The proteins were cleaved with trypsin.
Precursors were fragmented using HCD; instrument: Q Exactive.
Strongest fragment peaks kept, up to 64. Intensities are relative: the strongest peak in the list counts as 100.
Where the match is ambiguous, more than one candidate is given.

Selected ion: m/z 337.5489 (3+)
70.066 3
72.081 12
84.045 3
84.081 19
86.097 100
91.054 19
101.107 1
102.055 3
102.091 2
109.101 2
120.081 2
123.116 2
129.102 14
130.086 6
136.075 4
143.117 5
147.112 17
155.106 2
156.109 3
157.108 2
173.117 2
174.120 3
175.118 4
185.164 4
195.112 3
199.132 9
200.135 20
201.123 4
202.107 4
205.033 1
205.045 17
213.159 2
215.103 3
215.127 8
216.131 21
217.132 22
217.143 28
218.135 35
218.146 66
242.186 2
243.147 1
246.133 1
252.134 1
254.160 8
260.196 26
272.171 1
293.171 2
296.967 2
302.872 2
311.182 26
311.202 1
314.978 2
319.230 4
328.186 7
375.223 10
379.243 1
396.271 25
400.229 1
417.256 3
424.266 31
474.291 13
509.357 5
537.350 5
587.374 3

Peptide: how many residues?
The peptide is 9 residues long.

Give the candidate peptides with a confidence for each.
RPGIIVDLK (0.99)

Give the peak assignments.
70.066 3 P immonium
72.081 12 V immonium
84.045 3 ?
84.081 19 K-NH3 immonium
86.097 100 L/I immonium
91.054 19 ?
101.107 1 K immonium
102.055 3 ?
102.091 2 ?
109.101 2 ?
120.081 2 ?
123.116 2 ?
129.102 14 y1-H2O
130.086 6 y1-NH3
136.075 4 ?
143.117 5 ?
147.112 17 y1
155.106 2 ?
156.109 3 ?
157.108 2 ?
173.117 2 ?
174.120 3 ?
175.118 4 ?
185.164 4 ?
195.112 3 ?
199.132 9 ?
200.135 20 ?
201.123 4 ?
202.107 4 ?
205.033 1 ?
205.045 17 ?
213.159 2 ?
215.103 3 ?
215.127 8 ?
216.131 21 ?
217.132 22 ?
217.143 28 ?
218.135 35 ?
218.146 66 ?
242.186 2 y2-H2O
243.147 1 ?
246.133 1 ?
252.134 1 ?
254.160 8 b2
260.196 26 y2
272.171 1 ?
293.171 2 b3-H2O
296.967 2 ?
302.872 2 ?
311.182 26 b3
311.202 1 ?
314.978 2 ?
319.230 4 ?
328.186 7 int IVD
375.223 10 y3
379.243 1 y7^2+
396.271 25 a4
400.229 1 ?
417.256 3 ?
424.266 31 b4
474.291 13 y4
509.357 5 a5
537.350 5 b5
587.374 3 y5

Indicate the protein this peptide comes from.
Nebulette (Nebl, B7ZCI2), residues 834 to 842.